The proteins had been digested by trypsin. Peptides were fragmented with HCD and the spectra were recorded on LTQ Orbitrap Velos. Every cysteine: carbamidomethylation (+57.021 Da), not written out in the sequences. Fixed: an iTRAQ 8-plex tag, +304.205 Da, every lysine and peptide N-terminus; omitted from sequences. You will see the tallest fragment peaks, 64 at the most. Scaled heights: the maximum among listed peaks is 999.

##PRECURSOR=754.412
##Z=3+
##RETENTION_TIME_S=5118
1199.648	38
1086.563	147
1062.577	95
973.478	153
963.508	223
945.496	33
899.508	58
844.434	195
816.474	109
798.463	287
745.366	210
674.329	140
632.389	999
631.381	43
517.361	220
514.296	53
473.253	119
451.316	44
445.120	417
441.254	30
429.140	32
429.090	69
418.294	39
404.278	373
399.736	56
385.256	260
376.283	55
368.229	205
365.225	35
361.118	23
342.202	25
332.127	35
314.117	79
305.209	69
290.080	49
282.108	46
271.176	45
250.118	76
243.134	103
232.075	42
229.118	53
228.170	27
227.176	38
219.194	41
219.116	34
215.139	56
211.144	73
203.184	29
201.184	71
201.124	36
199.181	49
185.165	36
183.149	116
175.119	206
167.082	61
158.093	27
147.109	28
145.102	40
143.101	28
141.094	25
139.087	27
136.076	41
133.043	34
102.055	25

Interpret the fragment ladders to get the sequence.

In neutral form, the 3+ precursor at m/z 754.412 has a mass of 2260.214 Da.

y series | from C-terminus | start H2O + H+ (19.018):
y1 175.119: +156.101 = R
y3 385.256: +210.137 = a gap that may be L/I + P (this step gives no order)
y4 514.296: +129.040 = E
y5 674.329: +160.033 = C(+57.02)
y6 745.366: +71.037 = A
y7 844.434: +99.068 = V
y8 973.478: +129.044 = E
y9 1086.563: +113.085 = L/I
y10 1199.648: +113.085 = L/I
End of the y ladder to MH+: 1061.57 = a gap (residues unknown)

b ions read from the N-terminal end; the starting point is a proton (1.007):
b1 404.278: +403.271 = V with the terminal +304.21
b2 517.361: +113.083 = L/I
b3 632.389: +115.028 = D
b5 816.474: +184.085 = a gap that may be P + S (this step gives no order)
b6 963.508: +147.034 = M(+15.99)
b7 1062.577: +99.069 = V

Result: VLD[184.085]M[Oxidation]VLLEVACE[210.137]R, incomplete where a mass is shown. L = Leu or Ile.

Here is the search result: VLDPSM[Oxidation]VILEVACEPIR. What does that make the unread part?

Gap 184.085 -> PS (184.085)
Gap 210.137 -> PI (210.137)
The peptide's calculated mass is 2260.211 Da.

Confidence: 99%
Assigned peaks: 632.389 [b3], 404.278 [b1], 798.463 [b5-H2O], 385.256 [y3], 963.508 [b6], 517.361 [b2], 745.366 [y6], 175.119 [y1], 368.229 [y3-NH3], 844.434 [y7], 973.478 [y8], 1086.563 [y9], 674.329 [y5], 183.149 [int PI-CO], 816.474 [b5], 243.134 [int LE], 1062.577 [b7], 314.117 [int PSM[Oxidation]-H2O], 211.144 [int PI], 305.209 [intact tag], 899.508 [b6-CH4SO], 215.139 [int LE-CO], 376.283 [a1], 229.118 [int LD], 514.296 [y4], 199.181 [int IL-CO], 290.080 [int CE], 271.176 [y2-NH3], 232.075 [int AC], 1199.648 [y10], 227.176 [int IL], 201.124 [int LD-CO], 332.127 [int PSM[Oxidation]], 133.043 [immonium C(cam)], 945.496 [b6-H2O], 158.093 [y1-NH3], 102.055 [immonium E], 342.202 [int LEV], 361.118 [int ACE]